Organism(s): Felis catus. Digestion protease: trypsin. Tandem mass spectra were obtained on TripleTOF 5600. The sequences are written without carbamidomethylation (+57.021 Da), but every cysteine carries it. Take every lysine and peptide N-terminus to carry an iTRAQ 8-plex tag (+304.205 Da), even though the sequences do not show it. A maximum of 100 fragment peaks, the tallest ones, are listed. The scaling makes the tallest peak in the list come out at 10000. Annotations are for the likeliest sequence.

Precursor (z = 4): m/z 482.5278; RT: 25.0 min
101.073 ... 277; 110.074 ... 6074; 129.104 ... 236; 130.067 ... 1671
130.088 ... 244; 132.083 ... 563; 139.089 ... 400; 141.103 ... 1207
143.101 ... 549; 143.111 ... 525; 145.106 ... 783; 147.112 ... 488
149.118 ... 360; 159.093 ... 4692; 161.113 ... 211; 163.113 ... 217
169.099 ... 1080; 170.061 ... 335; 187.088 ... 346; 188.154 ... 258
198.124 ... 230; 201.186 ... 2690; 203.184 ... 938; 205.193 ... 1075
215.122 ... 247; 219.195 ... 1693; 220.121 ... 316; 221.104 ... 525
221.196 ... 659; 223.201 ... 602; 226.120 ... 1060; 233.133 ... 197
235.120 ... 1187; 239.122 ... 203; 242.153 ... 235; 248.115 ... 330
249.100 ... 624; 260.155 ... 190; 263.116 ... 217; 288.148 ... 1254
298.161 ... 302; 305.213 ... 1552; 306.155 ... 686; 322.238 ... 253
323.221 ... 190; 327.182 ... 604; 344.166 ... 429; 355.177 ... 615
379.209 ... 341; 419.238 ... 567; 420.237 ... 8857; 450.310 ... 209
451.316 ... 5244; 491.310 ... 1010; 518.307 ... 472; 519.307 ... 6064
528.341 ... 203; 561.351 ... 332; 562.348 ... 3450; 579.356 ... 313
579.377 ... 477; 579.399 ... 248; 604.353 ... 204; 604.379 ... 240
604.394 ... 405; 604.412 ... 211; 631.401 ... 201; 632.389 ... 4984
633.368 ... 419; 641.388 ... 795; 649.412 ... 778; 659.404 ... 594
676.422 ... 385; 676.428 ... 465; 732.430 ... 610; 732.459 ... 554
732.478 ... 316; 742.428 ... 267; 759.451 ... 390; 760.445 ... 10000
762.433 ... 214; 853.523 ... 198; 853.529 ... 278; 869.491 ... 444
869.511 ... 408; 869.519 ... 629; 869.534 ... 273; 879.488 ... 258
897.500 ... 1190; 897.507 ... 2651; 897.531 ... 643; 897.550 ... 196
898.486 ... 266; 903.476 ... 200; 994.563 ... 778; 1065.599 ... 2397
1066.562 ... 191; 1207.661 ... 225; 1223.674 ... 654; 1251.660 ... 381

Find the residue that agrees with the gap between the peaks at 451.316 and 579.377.
It works out to 128.061, which fits glutamine (Q) (residue mass 128.059).

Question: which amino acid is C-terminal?
Lysine (K)

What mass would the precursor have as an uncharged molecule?
1926.082 Da, calculated as (m/z − 1.00728) × 4.

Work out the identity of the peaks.
y1 +K	451.32
y2 +Q	579.38
y3 +P	676.43
b1 +D	420.24
b2 +V	519.31
b3 +L	632.39
b4 +Q	760.45
b5 +H	897.51
b6 +P	994.56
b7 +A	1065.60
b8 +W	1251.66
y2-NH3	562.35
y3-NH3	659.40
b5-H2O	879.49
a2	491.31
a3	604.39
a4	732.46
a5	869.51
a8	1223.67
internal-PQ-CO	198.12
internal-PQ	226.12
internal-HP	235.12
internal-HPA	306.16
internal-PAW	355.18
internal-LQH	379.21
Imm-H	110.07
Imm-W	159.09
tag ion	305.21

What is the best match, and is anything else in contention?
DVLQHPAWPQK
Confidence: 99%

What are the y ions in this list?
y1, y2 and y3.